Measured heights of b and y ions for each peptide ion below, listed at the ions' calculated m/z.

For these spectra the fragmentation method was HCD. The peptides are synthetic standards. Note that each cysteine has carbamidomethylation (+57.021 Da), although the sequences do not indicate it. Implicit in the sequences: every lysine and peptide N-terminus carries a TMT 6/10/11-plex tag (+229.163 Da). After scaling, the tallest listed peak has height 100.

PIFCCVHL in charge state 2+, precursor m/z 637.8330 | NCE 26
269.161	67	y2
368.229	4	y3
440.307	5	b2
528.260	2	y4
572.286	100	b7++
587.375	6	b3
688.291	2	y5
747.406	4	b4
835.359	2	y6
907.437	16	b5
1006.505	48	b6

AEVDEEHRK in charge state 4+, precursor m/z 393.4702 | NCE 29
301.207	25	b1
335.222	26	y3++
376.276	5	y1
399.743	23	y4++
430.250	83	b2
464.264	45	y5++
521.778	100	y6++
529.318	9	b3
571.312	8	y7++
644.345	9	b4

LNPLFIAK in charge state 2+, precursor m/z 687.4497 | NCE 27
343.254	81	b1
376.276	37	y1
447.313	38	y2
457.297	100	b2
516.326	9	y7++
560.397	31	y3
667.434	28	b4
707.465	29	y4
814.502	17	b5
820.549	8	y5
917.602	63	y6
927.586	20	b6
998.624	11	b7
1031.645	38	y7

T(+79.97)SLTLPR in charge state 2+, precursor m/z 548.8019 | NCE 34
175.119	60	y1
272.172	100	y2
385.256	41	y3
411.184	54	b1
486.303	61	y4
498.216	11	b2
599.388	25	y5
611.300	19	b3
686.420	76	y6
712.348	8	b4
922.485	2	b6

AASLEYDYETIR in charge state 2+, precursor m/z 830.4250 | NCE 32
175.119	40	y1
288.203	5	y2
301.207	34	b1
372.244	24	b2
389.251	23	y3
459.276	22	b3
518.293	4	y4
572.361	17	b4
681.357	100	y5
701.403	41	b5
796.384	6	y6
864.466	13	b6
959.447	19	y7
979.493	85	b7
1088.490	12	y8
1142.557	10	b8
1201.573	10	y9
1271.599	18	b9
1288.606	18	y10
1359.643	23	y11
1372.647	10	b10
1485.731	7	b11